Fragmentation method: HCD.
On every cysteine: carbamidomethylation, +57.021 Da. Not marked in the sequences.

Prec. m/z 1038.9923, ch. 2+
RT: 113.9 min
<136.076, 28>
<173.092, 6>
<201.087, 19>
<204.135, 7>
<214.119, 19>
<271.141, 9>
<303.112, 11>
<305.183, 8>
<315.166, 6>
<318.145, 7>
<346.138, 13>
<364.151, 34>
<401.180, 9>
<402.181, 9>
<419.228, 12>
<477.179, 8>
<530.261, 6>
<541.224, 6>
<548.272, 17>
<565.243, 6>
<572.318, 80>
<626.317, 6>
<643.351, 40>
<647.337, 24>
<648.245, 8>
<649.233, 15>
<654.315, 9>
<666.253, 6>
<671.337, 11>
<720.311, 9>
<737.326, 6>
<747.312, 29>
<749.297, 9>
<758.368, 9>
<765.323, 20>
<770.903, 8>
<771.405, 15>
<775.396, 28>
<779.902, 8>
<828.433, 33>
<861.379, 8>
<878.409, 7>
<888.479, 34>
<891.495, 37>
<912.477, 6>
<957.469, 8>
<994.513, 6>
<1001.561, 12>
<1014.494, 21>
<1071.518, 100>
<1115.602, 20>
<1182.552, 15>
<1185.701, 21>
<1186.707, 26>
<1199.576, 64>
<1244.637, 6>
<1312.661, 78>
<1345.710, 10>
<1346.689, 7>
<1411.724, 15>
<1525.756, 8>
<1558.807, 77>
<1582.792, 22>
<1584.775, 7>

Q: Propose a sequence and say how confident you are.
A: {"EAYMGNVLQGGEGQAPTRQA": "99%"}

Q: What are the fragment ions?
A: Y immonium 136.076, a2 173.092, b2 201.087, NV internal 214.119, GNV internal 271.141, MGN internal 303.112, b3-H2O 346.138, b3 364.151, MGNV internal 402.181, b4-H2O 477.179, y5 572.318, y6 643.351, b6-H2O 648.245, b6-NH3 649.233, b6 666.253, a7 737.326, b7-H2O 747.312, b7 765.323, y7 771.405, y8 828.433, b8-NH3 861.379, b8 878.409, y9 957.469, y10 1014.494, y11 1071.518, y12-NH3 1182.552, y12 1199.576, y13 1312.661, y14 1411.724, y15 1525.756, y16 1582.792

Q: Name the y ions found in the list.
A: y5, y6, y7, y8, y9, y10, y11, y12, y13, y14, y15 and y16.